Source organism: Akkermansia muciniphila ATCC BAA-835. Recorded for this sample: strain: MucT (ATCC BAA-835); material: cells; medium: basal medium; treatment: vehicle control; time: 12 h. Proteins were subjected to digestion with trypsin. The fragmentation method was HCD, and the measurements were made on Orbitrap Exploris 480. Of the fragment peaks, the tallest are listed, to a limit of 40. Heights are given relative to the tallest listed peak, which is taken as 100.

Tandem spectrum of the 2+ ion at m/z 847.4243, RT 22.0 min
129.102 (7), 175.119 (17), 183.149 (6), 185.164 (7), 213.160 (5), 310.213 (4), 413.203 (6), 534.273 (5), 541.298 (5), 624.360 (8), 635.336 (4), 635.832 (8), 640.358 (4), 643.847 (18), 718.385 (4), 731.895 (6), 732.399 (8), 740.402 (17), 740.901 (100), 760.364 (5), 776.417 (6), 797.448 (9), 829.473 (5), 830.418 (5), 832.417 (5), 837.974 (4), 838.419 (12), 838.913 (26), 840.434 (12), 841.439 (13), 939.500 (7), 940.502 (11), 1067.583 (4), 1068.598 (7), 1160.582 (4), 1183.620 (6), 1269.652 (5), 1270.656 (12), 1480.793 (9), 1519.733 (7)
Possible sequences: {"MFEIREKPEMVER": "90%"}
Modifications: none; Elemental formula: C73H120N20O22S2; Theoretical neutral mass: 1692.8327 Da; Matched intensity: 25%; Source protein: GTPase HflX (hflX, B2UPE7); Measured neutral mass: 1692.834 Da; Residues whose order the peaks leave open: M1-E3, I4-K7, P8-E9, M10-E12
Fragment ions:
y1 175.119
y4 534.273
y10-NH3^2 635.336
y10^2 643.847
y6 760.364
prec-H2O^2 838.419
prec-NH3^2 838.913
b9 1160.582
y10-NH3 1269.652
b12 1519.733
Probable co-eluting peptide: VLPISDKVTDVAAAHR, 2+, precursor 846.48. Ions: b2 213.160, b3 310.213, y6 624.360, y8 840.434, y9 939.500, b10 1068.598